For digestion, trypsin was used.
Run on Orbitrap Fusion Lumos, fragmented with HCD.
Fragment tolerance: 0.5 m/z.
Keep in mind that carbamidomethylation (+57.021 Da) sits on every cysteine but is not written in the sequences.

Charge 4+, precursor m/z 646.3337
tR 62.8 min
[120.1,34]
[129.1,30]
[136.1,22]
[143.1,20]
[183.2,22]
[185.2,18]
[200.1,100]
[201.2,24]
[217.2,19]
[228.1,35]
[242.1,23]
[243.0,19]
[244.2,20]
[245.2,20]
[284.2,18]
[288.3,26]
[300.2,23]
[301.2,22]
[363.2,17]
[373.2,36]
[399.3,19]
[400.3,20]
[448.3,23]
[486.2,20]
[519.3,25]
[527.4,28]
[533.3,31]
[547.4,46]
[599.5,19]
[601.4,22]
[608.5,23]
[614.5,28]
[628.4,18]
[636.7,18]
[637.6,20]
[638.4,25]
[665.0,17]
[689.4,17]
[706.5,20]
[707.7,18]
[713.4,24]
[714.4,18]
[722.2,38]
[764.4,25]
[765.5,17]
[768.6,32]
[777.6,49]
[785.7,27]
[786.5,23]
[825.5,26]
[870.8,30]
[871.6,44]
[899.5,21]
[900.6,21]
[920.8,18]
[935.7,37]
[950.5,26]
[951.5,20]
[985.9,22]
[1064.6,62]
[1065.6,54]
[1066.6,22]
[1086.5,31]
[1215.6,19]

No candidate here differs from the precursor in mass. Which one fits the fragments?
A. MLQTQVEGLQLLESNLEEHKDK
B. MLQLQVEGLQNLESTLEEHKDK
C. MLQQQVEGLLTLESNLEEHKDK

B
b and y ions with a match: 8 for A, 17 for B and 9 for C.

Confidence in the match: 99%
Peak identities: y4 527.4 | y6 785.7 | y9 1086.5 | y10 1215.6 | y10²⁺ 608.5 | y11²⁺ 665.0 | y12²⁺ 722.2 | y16²⁺ 935.7 | b3 373.2 | b4 486.2 | b5 614.5 | b6 713.4 | b8 899.5 | y1-H2O 129.1 | y5-H2O 638.4 | b7-NH3 825.5 | a2 217.2